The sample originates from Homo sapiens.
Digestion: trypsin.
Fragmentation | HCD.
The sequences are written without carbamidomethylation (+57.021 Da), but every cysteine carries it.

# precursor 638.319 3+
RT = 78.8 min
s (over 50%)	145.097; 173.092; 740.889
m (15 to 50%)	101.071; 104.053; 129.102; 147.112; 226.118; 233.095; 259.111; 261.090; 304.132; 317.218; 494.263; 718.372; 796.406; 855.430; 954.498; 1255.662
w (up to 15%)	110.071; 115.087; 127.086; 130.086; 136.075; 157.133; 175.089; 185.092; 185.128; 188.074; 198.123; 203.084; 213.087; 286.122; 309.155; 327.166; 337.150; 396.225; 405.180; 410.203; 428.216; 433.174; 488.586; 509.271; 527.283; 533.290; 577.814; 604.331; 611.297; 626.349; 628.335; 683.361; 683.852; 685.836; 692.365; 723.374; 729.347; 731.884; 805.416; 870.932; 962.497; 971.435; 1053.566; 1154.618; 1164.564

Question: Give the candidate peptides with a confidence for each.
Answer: TAMEPQTTVVHNATDGIK
Confidence: almost certain

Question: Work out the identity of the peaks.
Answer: 740.889 -> y_14²⁺; 145.097 -> a_2; 173.092 -> b_2; 104.053 -> Imm-M; 226.118 -> internal PQ; 855.430 -> y_8; 261.090 -> internal ME; 954.498 -> y_9; 317.218 -> y_3; 147.112 -> y_1; 304.132 -> b_3; 796.406 -> y_15-H2O²⁺; 1255.662 -> y_12; 718.372 -> y_7; 129.102 -> y_1-H2O; 101.071 -> Imm-Q; 233.095 -> internal ME-CO; 327.166 -> internal PQT; 628.335 -> y_12²⁺; 731.884 -> y_14-H2O²⁺; 130.086 -> y_1-NH3; 1154.618 -> y_11; 428.216 -> y_8²⁺; 683.852 -> y_13-NH3²⁺; 1053.566 -> y_10; 433.174 -> b_4; 692.365 -> y_13²⁺; 870.932 -> y_16²⁺; 527.283 -> y_10²⁺; 110.071 -> Imm-H; 198.123 -> internal PQ-CO; 604.331 -> y_6; 805.416 -> y_15²⁺; 203.084 -> internal AM; 626.349 -> internal PQTTVV; 175.089 -> internal AM-CO; 683.361 -> y_13-H2O²⁺; 577.814 -> y_11²⁺; 309.155 -> internal PQT-H2O; 405.180 -> a_4; 286.122 -> b_3-H2O; 533.290 -> y_5

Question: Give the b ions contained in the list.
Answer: b2, b3 and b4.